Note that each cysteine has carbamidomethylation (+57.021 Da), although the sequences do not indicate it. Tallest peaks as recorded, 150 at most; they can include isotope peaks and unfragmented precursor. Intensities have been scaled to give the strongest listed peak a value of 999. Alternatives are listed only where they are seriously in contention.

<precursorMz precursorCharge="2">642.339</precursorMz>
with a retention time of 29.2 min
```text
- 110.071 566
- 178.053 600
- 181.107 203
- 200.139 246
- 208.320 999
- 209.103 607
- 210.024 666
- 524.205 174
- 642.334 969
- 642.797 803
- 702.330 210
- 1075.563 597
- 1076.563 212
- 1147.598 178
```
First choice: HAGISEASAATIR, 60%
Peaks accounted for:
p^2 642.334
b2 209.103
y11 1075.563
H immonium 110.071
y11+i 1076.563
a2 181.107

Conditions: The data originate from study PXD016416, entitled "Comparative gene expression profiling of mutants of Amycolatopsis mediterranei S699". The sample comes from Amycolatopsis mediterranei S699. The sample: material: cells. Proteolysis: trypsin. Spectra were acquired on Q Exactive.